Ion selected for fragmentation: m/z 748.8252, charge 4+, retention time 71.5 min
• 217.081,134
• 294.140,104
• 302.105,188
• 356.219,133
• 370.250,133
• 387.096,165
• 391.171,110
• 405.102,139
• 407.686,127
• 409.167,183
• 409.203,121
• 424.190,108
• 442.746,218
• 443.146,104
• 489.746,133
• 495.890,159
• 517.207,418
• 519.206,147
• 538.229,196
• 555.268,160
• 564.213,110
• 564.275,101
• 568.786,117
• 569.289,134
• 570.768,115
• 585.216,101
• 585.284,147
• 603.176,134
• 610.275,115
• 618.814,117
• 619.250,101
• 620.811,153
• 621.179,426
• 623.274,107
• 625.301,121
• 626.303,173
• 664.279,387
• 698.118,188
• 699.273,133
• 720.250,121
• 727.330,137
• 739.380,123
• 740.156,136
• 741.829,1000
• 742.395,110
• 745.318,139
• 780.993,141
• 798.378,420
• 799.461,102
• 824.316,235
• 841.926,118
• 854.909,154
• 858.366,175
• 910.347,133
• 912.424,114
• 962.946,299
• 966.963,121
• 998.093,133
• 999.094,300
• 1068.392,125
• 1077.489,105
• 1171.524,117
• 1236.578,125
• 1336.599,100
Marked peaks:
517.21: b4
625.30: y5
664.28: b5
741.83: y12^2+
798.38: y13^2+
824.32: b6
854.91: y14^2+
912.42: y15^2+
962.95: y16^2+
998.09: precursor^3+
1068.39: b8
Likeliest peptide: QDLC(cam)FC(cam)EDTDLLSC(cam)VC(cam)HTLAEYSR
P(correct): 90%
PTMs: carbamidomethylation on C4, carbamidomethylation on C6, carbamidomethylation on C14 and carbamidomethylation on C16; Elemental formula: C123H190N34O45S4; Calculated monoisotopic mass: 2991.2507 Da; Precursor error: +7.0 ppm; Matched intensity: 31%; Protein match: Mucin-5AC (MUC5AC, P98088); Species: Homo sapiens; Order not shown by the fragments: Q1-C4, E7-D8, S13-L19, A20-R24

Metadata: Species in the dataset: Homo sapiens and Sus scrofa domesticus. Mucus proteins digested with S-Trap; nanoLC on a μPAC column (water/80% acetonitrile, 0.1% formic acid, 95 min gradient) with a Vanquish Neo coupled to a timsTOF Pro in PASEF mode. The enzyme used for digestion was trypsin. The peptides were measured on Bruker Daltonics timsTOF series.